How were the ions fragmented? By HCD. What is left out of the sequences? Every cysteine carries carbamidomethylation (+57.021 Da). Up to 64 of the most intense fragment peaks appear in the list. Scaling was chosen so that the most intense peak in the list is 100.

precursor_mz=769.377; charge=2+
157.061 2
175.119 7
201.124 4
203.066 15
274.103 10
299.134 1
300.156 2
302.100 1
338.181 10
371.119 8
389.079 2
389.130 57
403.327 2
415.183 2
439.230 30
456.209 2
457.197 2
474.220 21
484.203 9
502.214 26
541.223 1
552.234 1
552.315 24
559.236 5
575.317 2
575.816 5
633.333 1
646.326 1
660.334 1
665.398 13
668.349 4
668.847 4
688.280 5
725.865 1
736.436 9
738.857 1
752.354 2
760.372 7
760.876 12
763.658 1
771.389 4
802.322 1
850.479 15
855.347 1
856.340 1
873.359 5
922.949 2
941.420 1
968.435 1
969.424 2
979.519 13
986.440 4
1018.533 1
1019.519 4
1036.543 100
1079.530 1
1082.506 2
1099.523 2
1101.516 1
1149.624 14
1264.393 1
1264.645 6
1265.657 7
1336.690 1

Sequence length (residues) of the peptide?
Its length is 14 residues.

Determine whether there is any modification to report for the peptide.
None to report.

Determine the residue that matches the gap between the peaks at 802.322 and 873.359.
The spacing comes out at 71.037. That corresponds to alanine (A), residue mass 71.037.

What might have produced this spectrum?
SDADIGENALLTYR - 0.99

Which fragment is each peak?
{"y9+": 1036.543, "b4+": 389.130, "y3+": 439.230, "b5+": 502.214, "y4+": 552.315, "a5+": 474.220, "b2+": 203.066, "y7+": 850.479, "y10+": 1149.624, "y5+": 665.398, "y8+": 979.519, "prec-H2O++ isotope": 760.876, "y2+": 338.181, "b3+": 274.103, "y6+": 736.436, "b5-H2O+": 484.203, "b4-H2O+": 371.119, "y1+": 175.119, "prec-H2O++": 760.372, "y11+ isotope": 1265.657, "y11+": 1264.645, "b9+": 873.359, "b7+": 688.280, "b6+": 559.236, "y9-NH3+": 1019.519, "b10+": 986.440, "y12++ isotope": 668.847, "y12++": 668.349, "int. DADI": 415.183, "b11+": 1099.523, "b10-NH3+": 969.424, "b11-NH3+": 1082.506, "y10++": 575.317, "int. ADI": 300.156, "y9-H2O+": 1018.533, "b6-H2O+": 541.223, "int. DAD": 302.100, "y13++": 725.865, "b9-H2O+": 855.347, "b10-H2O+": 968.435, "b8+": 802.322}

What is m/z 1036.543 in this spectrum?
m/z: 1036.543 | Ion: y9+ | Description: the last 9 residues (GENALLTYR), charge 1+